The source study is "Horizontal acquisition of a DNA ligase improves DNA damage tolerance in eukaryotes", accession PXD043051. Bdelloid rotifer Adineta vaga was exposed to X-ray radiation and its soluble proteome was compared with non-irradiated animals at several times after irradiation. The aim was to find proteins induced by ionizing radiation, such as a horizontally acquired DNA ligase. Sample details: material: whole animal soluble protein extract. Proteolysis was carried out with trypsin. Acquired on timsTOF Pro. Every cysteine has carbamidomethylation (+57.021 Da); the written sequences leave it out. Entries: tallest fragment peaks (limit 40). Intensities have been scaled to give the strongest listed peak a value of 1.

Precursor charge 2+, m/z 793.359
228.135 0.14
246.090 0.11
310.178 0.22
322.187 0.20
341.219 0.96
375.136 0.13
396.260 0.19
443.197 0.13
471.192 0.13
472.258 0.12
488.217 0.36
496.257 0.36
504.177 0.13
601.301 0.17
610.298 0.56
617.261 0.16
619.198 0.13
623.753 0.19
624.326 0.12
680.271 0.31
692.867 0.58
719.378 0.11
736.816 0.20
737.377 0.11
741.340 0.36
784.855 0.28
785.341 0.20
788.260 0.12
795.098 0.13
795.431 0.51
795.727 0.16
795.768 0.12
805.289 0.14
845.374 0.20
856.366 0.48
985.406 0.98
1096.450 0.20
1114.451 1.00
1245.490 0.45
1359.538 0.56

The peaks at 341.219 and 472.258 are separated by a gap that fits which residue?
The residue matching the gap of 131.039 is methionine (M), residue mass 131.040.

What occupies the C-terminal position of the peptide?
K (lysine).

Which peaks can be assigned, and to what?
1114.451,y8
985.406,y7
341.219,b3
610.298,y4
1359.538,y10
856.366,y6
1245.490,y9
496.257,y3
741.340,y5
488.217,internal LNME
680.271,y10^2
310.178,y2
736.816,y11^2
845.374,b7
1096.450,y8-H2O
601.301,b5
228.135,internal LN
504.177,internal NMEE
375.136,internal NME
472.258,b4
246.090,internal NM

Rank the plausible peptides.
ILNMEEDMNWYK (99%)

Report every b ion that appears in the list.
b3, b4, b5 and b7.

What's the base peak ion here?
m/z 1114.451 is labelled y8, which refers to the last 8 residues (EEDMNWYK), charge 1+.

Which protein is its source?
Uncharacterized protein (BJG266_LOCUS19795, A0A815TS34, Adineta steineri), residues 27 to 38.

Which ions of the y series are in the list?
y2, y3, y4, y5, y6, y7, y8, y9, y10 and y11.